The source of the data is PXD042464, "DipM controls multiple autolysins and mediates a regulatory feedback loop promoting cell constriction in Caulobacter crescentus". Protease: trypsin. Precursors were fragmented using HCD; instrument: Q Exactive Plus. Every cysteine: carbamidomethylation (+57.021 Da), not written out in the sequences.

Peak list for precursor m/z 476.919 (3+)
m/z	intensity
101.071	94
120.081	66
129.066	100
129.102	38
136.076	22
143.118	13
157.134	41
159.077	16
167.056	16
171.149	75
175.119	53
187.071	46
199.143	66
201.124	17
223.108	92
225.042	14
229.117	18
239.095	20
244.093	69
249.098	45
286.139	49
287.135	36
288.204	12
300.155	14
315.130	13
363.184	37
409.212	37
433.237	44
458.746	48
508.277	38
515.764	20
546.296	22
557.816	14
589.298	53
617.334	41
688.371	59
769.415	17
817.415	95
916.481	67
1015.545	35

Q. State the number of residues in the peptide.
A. Residues: 15.

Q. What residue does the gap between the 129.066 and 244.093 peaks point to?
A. Spacing 115.027 -> aspartate (D), residue mass 115.027.

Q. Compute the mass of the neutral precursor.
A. With 1.00728 as the proton mass, (m/z − 1.00728) × 3 = 1427.735 Da.

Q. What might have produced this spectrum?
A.
- GADAVVVEAAGKGER - 0.99

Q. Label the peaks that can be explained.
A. 101.071 [a2], 129.066 [b2], 159.077 [internal AD-CO], 171.149 [internal VV-CO], 175.119 [y1], 187.071 [internal AD], 199.143 [internal VV], 201.124 [internal VE-CO], 229.117 [internal VE], 244.093 [b3], 286.139 [internal DAV], 287.135 [y2-NH3], 300.155 [internal VEA], 315.130 [b4], 409.212 [y8 2+], 458.746 [y9 2+], 508.277 [y10 2+], 546.296 [y5], 557.816 [y11 2+], 617.334 [y6], 688.371 [y7], 817.415 [y8], 916.481 [y9], 1015.545 [y10]

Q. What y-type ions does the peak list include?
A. y1, y5, y6, y7, y8, y9, y10 and y11.

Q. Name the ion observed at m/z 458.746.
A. m/z 458.746, ion y9 2+, the last 9 residues (VEAAGKGER), charge 2+.